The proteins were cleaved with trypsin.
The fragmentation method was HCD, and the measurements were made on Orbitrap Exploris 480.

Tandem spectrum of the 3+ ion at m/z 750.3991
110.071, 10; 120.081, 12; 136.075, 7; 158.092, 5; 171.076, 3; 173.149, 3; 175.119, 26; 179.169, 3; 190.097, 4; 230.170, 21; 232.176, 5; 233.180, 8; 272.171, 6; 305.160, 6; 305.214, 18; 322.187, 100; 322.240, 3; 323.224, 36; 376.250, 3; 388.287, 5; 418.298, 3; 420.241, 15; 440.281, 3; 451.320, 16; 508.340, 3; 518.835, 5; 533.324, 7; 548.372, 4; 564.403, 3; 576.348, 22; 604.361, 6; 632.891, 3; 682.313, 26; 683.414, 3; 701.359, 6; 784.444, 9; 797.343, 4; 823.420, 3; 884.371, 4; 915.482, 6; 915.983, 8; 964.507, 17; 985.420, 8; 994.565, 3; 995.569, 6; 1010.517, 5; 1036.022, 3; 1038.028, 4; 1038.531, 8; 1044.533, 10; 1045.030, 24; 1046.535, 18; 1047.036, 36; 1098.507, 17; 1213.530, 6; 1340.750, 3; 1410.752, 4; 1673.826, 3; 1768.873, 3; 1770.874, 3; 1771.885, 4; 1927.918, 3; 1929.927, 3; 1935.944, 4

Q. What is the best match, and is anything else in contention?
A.
* [TMTpro]-DLAK[TMTpro]DITSDTSGDFR (prob. 0.99)

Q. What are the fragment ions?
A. 175.12 y1, 322.19 y2, 682.31 y6, 797.34 y7, 884.37 y8, 985.42 y9, 1098.51 y10, 1213.53 y11, 823.42 y12^2+, 915.48 y14^2+, 420.24 b1, 533.32 b2, 604.36 b3, 518.84 b4^2+, 576.35 b5^2+, 632.89 b6^2+, 683.41 b7^2+, 784.44 b9^2+, 964.51 b13^2+, 158.09 y1-NH3, 305.16 y2-NH3, 120.08 immonium F, 305.21 whole tag, 915.98 y14^2+ iso1

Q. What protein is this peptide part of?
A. Annexin A1 (ANXA1, P04083), residues 163 to 177.

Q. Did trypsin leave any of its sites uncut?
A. 1 altogether: after K4.

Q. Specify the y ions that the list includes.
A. y1, y2, y6, y7, y8, y9, y10, y11, y12 and y14.